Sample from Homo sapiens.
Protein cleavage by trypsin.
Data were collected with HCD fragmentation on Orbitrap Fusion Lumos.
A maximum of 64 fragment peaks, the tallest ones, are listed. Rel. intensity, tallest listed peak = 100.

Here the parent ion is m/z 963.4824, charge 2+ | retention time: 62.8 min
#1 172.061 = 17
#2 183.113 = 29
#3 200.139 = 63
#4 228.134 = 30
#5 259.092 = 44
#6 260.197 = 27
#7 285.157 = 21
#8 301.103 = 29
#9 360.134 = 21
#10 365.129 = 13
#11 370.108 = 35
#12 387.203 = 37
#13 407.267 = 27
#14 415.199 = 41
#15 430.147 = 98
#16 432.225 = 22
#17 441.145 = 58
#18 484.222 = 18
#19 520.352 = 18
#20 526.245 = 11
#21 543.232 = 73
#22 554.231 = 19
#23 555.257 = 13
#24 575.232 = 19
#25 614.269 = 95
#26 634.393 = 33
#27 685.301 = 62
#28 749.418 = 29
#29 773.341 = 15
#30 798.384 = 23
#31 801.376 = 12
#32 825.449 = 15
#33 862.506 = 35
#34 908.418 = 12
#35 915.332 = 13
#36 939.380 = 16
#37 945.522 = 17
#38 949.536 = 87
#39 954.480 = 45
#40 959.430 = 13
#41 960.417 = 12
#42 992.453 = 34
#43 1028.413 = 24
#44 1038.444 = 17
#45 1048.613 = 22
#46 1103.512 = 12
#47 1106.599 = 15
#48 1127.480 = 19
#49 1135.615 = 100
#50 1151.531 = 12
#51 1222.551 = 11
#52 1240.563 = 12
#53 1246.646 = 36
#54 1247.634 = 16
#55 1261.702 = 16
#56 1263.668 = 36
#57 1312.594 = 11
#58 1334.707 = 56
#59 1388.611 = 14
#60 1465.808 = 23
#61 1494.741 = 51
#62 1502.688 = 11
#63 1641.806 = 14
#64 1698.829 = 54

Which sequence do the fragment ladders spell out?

Charge 2+ and m/z 963.4824 put the neutral mass of the precursor at 1924.950 Da.

Take water plus a proton (19.018) as the start and read the y series from the C-terminus:
y2 260.197: +241.179 = a gap that fits K + L/I (order open)
y3 407.267: +147.070 = F
y4 520.352: +113.085 = L/I
y5 634.393: +114.041 = N
y6 749.418: +115.025 = D
y7 862.506: +113.088 = L/I
y8 949.536: +87.030 = S
y9 1135.615: +186.079 = W
y10 1263.668: +128.053 = Q
y11 1334.707: +71.039 = A
y12 1494.741: +160.034 = C(+57.02)
y13 1641.806: +147.065 = F
y14 1698.829: +57.023 = G
From: last y ion; to: whole peptide (MH+); difference: 227.13 = a gap that fits A + R, or L/I + N, or Q + V (order open)

b ions in order from the N-terminus, measured from a proton (1.007):
b2 228.134: +227.127 = a gap that fits A + R, or L/I + N, or Q + V (order open)
b3 285.157: +57.023 = G
b4 432.225: +147.068 = F

Combined: {227.127}GFC[+57.0215]AQWSLDNLF{241.179}. These steps give only the mass of each gap. L is written for L/I.

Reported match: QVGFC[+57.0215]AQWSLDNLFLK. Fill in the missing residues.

Gap 227.127 -> QV (227.127)
Gap 241.179 -> LK (241.179)
Total: 1924.951 Da calculated, 1924.950 Da from the precursor.

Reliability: confident
Marked peaks: y9 = 1135.615 | y8 = 949.536 | a2 = 200.139 | y11 = 1334.707 | y14 = 1698.829 | y12 = 1494.741 | prec-H2O++ = 954.480 | b4-NH3 = 415.199 | WSL internal = 387.203 | y10-NH3 = 1246.646 | y10 = 1263.668 | y7 = 862.506 | y5 = 634.393 | b2 = 228.134 | y6 = 749.418 | y3 = 407.267 | y2 = 260.197 | b4 = 432.225 | C[+57.0215]AQ internal = 360.134 | b3 = 285.157 | b5-NH3 = 575.232 | y4 = 520.352 | b7-H2O = 773.341 | b12-H2O = 1388.611 | y13 = 1641.806 | b8-H2O = 959.430 | GFC[+57.0215] internal = 365.129 | b13-NH3 = 1502.688